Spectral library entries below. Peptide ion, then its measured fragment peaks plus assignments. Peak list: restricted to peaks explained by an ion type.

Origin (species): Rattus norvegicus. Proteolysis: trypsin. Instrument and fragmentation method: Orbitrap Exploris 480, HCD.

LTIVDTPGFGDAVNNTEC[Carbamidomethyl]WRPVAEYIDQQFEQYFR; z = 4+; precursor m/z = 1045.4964
120.0807	169	imm F
136.0754	288	imm Y
175.1183	269	y(1)
187.1441	144	a(2)
215.1394	296	b(2)
244.0933	189	internal DQ
310.2137	587	b(3)-H2O
322.1869	270	y(2)
427.2912	135	b(4)
474.1983	271	internal PGFGD
485.2506	276	y(3)
613.3068	337	y(4)
625.3544	178	b(6)-H2O
643.3654	193	b(6)
742.3516	588	y(5)
889.4189	999	y(6)
1000.4595	151	y(7)-NH3
1017.4730	335	y(7)
1116.5581	124	b(11)
1128.5227	278	y(8)-NH3
1145.5463	323	y(8)
1179.5443	241	y(29)^3
1187.5957	172	b(12)
1243.5426	130	y(9)-NH3
1260.5632	640	y(9)
1373.6622	172	y(10)
1438.6515	225	y(22)-NH3^2
1447.1675	230	y(22)^2
1447.6597	468	y(22)^2 isotope
Match confidence: secure, 99%

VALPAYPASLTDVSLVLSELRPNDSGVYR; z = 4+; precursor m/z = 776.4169
169.0986	104	internal PA
171.1125	186	b(2)
213.1610	122	internal LV
332.1614	186	internal PAY
581.3065	386	y(5)
585.2867	161	internal PASLTD
588.8137	182	y(10)^2
615.3535	258	b(6)
653.3339	113	y(11)^2
696.8456	565	y(12)^2
753.3876	999	y(13)^2
802.9197	642	y(14)^2
859.4658	300	y(15)^2
859.9744	392	y(15)^2 isotope
902.9828	804	y(16)^2
907.4295	179	y(8)
952.5204	144	y(17)^2
1010.0375	273	y(18)^2
1060.5564	190	y(19)^2
1061.0623	435	y(19)^2 isotope
1160.6339	108	y(21)^2
1244.6627	255	y(23)^2
Match confidence: secure, 99%

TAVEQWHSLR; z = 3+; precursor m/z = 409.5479
145.0969	897	a(2)
159.0911	119	imm W
173.0919	287	b(2)
175.1185	623	y(1)
300.1546	455	internal AVE
357.1753	126	internal VEQ
375.2340	569	y(3)
404.7160	219	y(6)-H2O^2
405.2097	341	y(6)-NH3^2
469.2360	425	y(7)-H2O^2
478.2401	239	y(7)^2
512.2933	939	y(4)
527.7737	344	y(8)^2
698.3734	999	y(5)
826.4319	718	y(6)
938.4489	153	y(7)-NH3
955.4695	567	y(7)
Match confidence: secure, 99%